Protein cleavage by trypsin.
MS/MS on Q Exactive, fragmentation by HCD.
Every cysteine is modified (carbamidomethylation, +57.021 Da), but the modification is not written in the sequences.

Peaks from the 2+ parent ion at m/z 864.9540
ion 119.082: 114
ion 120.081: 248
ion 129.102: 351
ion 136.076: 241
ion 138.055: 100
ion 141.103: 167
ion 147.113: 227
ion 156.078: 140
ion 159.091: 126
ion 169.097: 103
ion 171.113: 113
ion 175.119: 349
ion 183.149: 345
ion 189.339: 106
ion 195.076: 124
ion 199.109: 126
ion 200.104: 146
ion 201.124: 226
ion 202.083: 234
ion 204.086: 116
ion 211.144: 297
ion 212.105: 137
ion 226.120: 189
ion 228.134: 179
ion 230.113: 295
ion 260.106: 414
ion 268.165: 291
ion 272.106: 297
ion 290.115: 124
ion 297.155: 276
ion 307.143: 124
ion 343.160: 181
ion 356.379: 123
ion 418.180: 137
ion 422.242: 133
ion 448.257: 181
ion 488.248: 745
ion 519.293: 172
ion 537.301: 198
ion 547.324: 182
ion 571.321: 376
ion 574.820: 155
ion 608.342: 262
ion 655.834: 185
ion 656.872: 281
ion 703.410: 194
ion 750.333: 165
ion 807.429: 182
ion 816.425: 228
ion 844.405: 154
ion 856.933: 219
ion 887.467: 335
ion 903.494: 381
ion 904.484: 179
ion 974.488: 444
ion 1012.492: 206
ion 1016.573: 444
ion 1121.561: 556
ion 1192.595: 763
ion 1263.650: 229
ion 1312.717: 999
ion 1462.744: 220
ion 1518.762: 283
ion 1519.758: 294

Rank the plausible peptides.
PLGPTAAFSASQIPSER
Chance of being right: 0.99

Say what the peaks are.
imm(F) 120.081
y1 175.119
a2 183.149
b2 211.144
b3 268.165
b5-H2O 448.257
y4 488.248
b6-H2O 519.293
b6 537.301
b7 608.342
y16-H2O²⁺ 807.429
y7 816.425
y8 887.467
y9 974.488
y10 1121.561
y11 1192.595
y12 1263.650
y15 1518.762
y15 iso1 1519.758

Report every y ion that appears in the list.
y1, y4, y7, y8, y9, y10, y11, y12 and y15.

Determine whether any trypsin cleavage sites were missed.
Count: 0.

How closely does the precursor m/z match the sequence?
The error is +5.3 ppm, given a calculated m/z of 864.9494.